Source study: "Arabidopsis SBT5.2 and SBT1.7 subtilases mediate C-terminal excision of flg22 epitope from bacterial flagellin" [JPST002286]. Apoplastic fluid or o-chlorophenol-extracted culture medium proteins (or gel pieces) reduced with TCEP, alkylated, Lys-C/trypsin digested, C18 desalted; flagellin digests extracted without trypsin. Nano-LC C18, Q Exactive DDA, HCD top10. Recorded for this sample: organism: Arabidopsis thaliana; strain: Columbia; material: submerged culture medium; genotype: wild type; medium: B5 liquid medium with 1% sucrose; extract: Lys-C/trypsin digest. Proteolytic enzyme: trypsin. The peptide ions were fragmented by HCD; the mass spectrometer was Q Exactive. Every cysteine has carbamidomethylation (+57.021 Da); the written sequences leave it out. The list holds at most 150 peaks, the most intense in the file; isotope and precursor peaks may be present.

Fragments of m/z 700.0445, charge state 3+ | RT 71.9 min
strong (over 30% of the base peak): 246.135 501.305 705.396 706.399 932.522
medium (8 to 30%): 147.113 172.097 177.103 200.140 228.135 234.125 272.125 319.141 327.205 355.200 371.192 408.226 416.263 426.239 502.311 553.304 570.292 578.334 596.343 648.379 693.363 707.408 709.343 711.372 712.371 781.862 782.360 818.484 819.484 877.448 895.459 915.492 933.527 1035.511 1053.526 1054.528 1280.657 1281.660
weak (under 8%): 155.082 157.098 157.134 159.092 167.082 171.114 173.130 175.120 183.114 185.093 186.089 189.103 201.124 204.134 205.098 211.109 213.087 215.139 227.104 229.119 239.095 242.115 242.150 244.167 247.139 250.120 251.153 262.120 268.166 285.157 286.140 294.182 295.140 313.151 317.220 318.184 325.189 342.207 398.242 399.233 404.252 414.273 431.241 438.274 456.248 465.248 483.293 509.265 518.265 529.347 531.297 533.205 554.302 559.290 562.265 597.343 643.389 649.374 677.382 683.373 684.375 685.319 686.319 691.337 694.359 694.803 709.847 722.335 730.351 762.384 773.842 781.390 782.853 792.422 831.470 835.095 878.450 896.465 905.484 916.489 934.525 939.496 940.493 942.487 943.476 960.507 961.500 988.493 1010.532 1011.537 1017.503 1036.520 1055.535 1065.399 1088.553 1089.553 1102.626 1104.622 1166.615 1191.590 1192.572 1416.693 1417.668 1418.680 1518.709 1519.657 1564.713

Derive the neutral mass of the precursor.
The neutral mass is 2097.112 Da, from (m/z − 1.00728) × 3.

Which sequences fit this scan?
- TGPGLGLDPSTGLNLGFPSGLK (confidence 0.99)

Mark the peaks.
147.11 → y(1)
155.08 → int. GP
157.10 → int. PS-CO
167.08 → int. PS-H2O
171.11 → int. GL
177.10 → int. GF-CO
185.09 → int. PS
201.12 → int. LD-CO
205.10 → int. GF
213.09 → int. DP
228.14 → a(3)
229.12 → int. LD
242.12 → int. PSG
242.15 → y(5)-H2O 2+
251.15 → y(5) 2+
268.17 → int. PGL
285.16 → a(4)
286.14 → int. GLD
295.14 → b(4)-H2O
313.15 → b(4)
317.22 → y(3)
318.18 → int. LGF
325.19 → int. GPGL
355.20 → int. PSGL
398.24 → a(5)
404.25 → y(4)
408.23 → b(5)-H2O
426.24 → b(5)
438.27 → int. PGLGL
456.25 → int. PSTGL
465.25 → b(6)-H2O
483.29 → y(5)-H2O
501.31 → y(5)
502.31 → y(5) isotope
553.30 → int. PGLGLD
554.30 → int. PGLGLD isotope
570.29 → int. PSTGLN
578.33 → b(7)-H2O
596.34 → b(7)
597.34 → b(7) isotope
648.38 → y(6)
683.37 → a(8)
684.38 → a(8) isotope
693.36 → b(8)-H2O
705.40 → y(7)
706.40 → y(7) isotope
707.41 → y(7) 2nd isotope
711.37 → b(8)
712.37 → b(8) isotope
818.48 → y(8)
819.48 → y(8) isotope
877.45 → b(10)-H2O
878.45 → b(10)-H2O isotope
895.46 → b(10)
896.47 → b(10) isotope
915.49 → y(9)-NH3
916.49 → y(9)-NH3 isotope
932.52 → y(9)
933.53 → y(9) isotope
934.53 → y(9) 2nd isotope
1035.51 → b(12)-H2O
1036.52 → b(12)-H2O isotope
1053.53 → b(12)
1054.53 → b(12) isotope
1055.54 → b(12) 2nd isotope
1102.63 → y(11)
1166.62 → b(13)
1280.66 → b(14)
1281.66 → b(14) isotope